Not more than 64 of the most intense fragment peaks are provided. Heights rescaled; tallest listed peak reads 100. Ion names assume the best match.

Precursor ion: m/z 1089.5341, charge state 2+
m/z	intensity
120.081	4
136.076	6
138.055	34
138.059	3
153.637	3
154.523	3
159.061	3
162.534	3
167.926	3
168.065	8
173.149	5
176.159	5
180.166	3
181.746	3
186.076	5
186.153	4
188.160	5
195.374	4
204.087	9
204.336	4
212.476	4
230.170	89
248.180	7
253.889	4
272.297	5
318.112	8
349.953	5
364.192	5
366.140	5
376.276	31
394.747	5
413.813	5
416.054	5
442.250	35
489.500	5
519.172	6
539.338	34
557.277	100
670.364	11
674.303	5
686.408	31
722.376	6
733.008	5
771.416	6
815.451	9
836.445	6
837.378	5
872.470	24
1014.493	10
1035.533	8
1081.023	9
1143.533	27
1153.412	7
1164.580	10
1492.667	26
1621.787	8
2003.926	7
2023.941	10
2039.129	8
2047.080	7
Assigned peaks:
m/z 557.277: b3
m/z 230.170: intact tag
m/z 442.250: b2
m/z 539.338: y2
m/z 376.276: y1
m/z 686.408: y3
m/z 1143.533: b8
m/z 1492.667: b11
m/z 872.470: y5
m/z 670.364: b4
m/z 1014.493: b7
m/z 1164.580: y7
m/z 1081.023: p-17^2+
m/z 815.451: y4
m/z 1621.787: y11
m/z 1035.533: y6
m/z 771.416: b5
m/z 136.076: imm. Y
m/z 120.081: imm. F
ID: (+229.16)-PDDITNEEYGEFYK(+229.16) (confidence 0.99)
PTMs: a TMT 6/10/11-plex tag on the N-terminus and a TMT 6/10/11-plex tag on K14 | Chemical formula: C93[13C]8H146N18[15N]2O33 | Precursor mass error: -1.6 ppm | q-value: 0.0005 | Specificity: one end was not made by the enzyme | Residues whose order the peaks leave open: P1-D2, N6-E7

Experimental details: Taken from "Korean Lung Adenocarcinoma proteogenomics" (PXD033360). The sample was taken from Homo sapiens. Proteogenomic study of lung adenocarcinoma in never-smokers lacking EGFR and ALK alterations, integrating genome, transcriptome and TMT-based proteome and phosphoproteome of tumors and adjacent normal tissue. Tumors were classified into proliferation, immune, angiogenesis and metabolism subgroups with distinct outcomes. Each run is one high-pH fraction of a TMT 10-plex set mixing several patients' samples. Sample details: material: lung tissue; clinical group: never-smoker lung adenocarcinoma without EGFR or ALK alteration; extract: tryptic peptides, high-pH reversed-phase fraction, global proteome; fraction: 12. Proteins were proteolysed with trypsin. Precursors were fragmented using HCD; instrument: Q Exactive.